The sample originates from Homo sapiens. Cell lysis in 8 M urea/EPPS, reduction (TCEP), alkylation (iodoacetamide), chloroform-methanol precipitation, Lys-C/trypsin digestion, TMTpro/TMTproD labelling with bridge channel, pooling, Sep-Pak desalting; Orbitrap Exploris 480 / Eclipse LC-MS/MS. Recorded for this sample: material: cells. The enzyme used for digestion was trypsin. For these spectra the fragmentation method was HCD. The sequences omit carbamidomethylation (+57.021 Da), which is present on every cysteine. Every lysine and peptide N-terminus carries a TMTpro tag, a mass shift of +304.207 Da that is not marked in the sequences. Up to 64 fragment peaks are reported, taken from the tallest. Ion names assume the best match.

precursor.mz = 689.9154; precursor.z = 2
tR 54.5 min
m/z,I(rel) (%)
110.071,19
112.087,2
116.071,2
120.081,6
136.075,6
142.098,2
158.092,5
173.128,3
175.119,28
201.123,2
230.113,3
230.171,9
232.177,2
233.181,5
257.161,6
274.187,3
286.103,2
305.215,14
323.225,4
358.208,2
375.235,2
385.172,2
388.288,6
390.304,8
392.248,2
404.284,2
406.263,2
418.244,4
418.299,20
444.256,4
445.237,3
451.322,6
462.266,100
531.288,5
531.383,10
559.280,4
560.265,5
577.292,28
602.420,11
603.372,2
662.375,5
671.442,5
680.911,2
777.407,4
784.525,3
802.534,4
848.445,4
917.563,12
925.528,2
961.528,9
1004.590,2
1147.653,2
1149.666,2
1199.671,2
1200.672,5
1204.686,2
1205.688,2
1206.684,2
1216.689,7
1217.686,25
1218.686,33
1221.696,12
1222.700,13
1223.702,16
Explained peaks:
  175.12 y1 +R
  274.19 y2 +V
  375.24 y3 +T
  462.27 y4 +S
  577.29 y5 +N(+0.98)
  777.41 y7 +SI
  848.45 y8 +A
  961.53 y9 +L
  418.30 b1 +L
  531.38 b2 +L
  602.42 b3 +A
  802.53 b5 +SI
  917.56 b6 +N(+0.98)
  1004.59 b7 +S
  158.09 y1-NH3
  257.16 y2-NH3
  358.21 y3-NH3
  444.26 y4-H2O
  445.24 y4-NH3
  559.28 y5-H2O
  560.27 y5-NH3
  671.44 b4-H2O
  784.53 b5-H2O
  390.30 a1
  680.91 precursor-H2O++
  173.13 int SI-CO
  201.12 int SI
  112.09 R-NH3 immonium
  305.22 tag ion
Possible sequences:
1. LLASIN(+0.98)STVR (99%)
Modifications: deamidation on N6; Molecular formula: C54[13C]7H108N14[15N]2O19; Calculated monoisotopic mass: 1377.8152 Da; Share of listed intensity explained: 58%; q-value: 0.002; Source protein: DNA damage-binding protein 1 (DDB1, Q16531); Position in protein: 880-889; Precursor neutral mass: 1377.816 Da